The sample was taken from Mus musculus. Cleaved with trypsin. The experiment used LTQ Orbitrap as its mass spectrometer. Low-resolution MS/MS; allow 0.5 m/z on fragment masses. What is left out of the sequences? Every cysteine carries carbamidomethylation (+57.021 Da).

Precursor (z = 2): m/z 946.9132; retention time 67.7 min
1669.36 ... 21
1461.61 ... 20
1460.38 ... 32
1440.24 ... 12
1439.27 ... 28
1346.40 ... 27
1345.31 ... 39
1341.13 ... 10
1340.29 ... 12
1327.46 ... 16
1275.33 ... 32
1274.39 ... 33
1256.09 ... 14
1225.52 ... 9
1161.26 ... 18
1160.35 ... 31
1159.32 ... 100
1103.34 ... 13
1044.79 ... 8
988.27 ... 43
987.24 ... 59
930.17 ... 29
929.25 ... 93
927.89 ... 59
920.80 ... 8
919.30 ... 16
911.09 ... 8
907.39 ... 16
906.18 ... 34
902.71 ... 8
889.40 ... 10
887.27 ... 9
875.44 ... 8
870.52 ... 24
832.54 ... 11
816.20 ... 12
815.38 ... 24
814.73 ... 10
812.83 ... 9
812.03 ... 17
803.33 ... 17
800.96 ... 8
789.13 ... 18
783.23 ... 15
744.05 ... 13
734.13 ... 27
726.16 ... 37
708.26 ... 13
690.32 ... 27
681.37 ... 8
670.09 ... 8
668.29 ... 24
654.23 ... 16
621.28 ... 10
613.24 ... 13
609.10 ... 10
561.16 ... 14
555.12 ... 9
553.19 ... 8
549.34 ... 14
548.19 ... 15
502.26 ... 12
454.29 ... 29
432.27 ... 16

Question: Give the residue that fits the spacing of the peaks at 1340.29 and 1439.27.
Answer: The peaks are 98.98 apart, matching valine (V) with residue mass 99.07.

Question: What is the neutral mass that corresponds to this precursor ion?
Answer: The calculation (m/z − 1.00728) × 2 returns 1891.812 Da.

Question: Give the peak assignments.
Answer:
454.29	y4
553.19	y5
668.29	y6
815.38	y7
987.24	y9
1159.32	y11
1274.39	y12
1345.31	y13
1460.38	y14
548.19	b5
734.13	b7
906.18	b9
1340.29	b13
1439.27	b14
1669.36	b16
1327.46	y13-H2O
816.20	y7 iso1
988.27	y9 iso1
1160.35	y11 iso1
1275.33	y12 iso1
1341.13	b13 iso1
1346.40	y13 iso1
1440.24	b14 iso1

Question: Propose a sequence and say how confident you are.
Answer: LGVYDADGDGDFDVDDAK[+6.0201]
ID confidence: 99%
Next best: n/a

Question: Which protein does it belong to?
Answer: Aspartyl/asparaginyl beta-hydroxylase (Asph, Q8BSY0), residues 96 to 113.

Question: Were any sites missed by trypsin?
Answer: Zero missed sites.

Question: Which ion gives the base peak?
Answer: The ion at m/z 1159.32 is y11, corresponding to the last 11 residues (GDGDFDVDDAK), charge 1+.